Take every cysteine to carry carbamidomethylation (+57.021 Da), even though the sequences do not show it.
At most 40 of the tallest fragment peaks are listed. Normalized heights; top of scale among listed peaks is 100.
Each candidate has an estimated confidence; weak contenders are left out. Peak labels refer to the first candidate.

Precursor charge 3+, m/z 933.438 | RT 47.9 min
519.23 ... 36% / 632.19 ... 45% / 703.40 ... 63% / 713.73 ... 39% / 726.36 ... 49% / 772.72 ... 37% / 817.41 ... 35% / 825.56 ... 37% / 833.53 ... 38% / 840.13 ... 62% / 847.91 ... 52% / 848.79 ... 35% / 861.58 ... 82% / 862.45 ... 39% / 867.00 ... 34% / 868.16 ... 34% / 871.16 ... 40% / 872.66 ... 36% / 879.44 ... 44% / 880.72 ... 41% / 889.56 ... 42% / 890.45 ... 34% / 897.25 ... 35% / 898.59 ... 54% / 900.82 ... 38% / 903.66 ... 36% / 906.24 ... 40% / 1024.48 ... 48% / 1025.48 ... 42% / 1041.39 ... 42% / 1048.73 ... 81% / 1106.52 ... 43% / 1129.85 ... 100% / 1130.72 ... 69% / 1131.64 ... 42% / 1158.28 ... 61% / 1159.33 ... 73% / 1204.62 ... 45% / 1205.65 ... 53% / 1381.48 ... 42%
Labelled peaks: y4 (519.23), y5 (632.19), y6 (703.40), y11 (1205.65), y16²⁺ (847.91), y21²⁺ (1106.52), b12 (1204.62), b21²⁺ (1048.73)
Best hit: STSSPQTSQNSVSNSTSSTNLALENEK
Estimated confidence: 0.90
Theoretical neutral mass: 2797.2850 Da; Explained intensity: 22%; Precursor neutral mass: 2797.292 Da; Termini: one end was not made by the enzyme

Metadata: Species listed for the study: Mesomycoplasma hyopneumoniae 232 and Mycoplasma feriruminatoris. Whole-proteome label-free shotgun comparison of a slow-growing mycoplasma (M. hyopneumoniae) and a fast-growing one (M. feriruminatoris) to study proteome features linked to growth rate. Cells of each species were grown in their own medium, lysed with urea or SDS buffer, with two biological replicates per condition and species. The proteins underwent trypsin digestion. Fragmentation: CID; instrument: LTQ Orbitrap Velos. Fragment tolerance: 0.5 m/z.